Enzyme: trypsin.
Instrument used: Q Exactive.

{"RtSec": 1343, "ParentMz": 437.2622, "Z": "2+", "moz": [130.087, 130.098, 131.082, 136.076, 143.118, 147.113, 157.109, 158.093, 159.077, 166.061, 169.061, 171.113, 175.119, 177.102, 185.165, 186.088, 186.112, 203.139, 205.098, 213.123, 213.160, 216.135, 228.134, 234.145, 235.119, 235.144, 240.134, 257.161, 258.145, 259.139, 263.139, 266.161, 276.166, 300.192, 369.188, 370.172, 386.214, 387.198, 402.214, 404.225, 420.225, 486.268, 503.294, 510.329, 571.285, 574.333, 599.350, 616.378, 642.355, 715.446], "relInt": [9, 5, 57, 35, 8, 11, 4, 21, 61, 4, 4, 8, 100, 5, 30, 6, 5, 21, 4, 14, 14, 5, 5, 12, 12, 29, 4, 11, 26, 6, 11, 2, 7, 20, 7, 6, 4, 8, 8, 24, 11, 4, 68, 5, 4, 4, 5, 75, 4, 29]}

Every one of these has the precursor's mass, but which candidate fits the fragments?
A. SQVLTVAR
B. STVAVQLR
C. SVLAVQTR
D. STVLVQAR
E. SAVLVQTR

It is E, SAVLVQTR. Matching b and y ions: 1 for A, 1 for B, 6 for C, 1 for D and 8 for E.

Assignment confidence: almost certain, 99%
Ions assigned: 131.082 (a2+), 143.118 (internal AV-CO), 157.109 (y1-H2O+), 158.093 (y1-NH3+), 159.077 (b2+), 171.113 (internal AV), 175.119 (y1+), 185.165 (internal VL-CO), 213.160 (internal VL), 228.134 (internal VQ), 240.134 (b3-H2O+), 258.145 (b3+), 259.139 (y2-NH3+), 276.166 (y2+), 386.214 (y3-H2O+), 387.198 (y3-NH3+), 404.225 (y3+), 486.268 (y4-NH3+), 503.294 (y4+), 599.350 (y5-NH3+), 616.378 (y5+), 715.446 (y6+)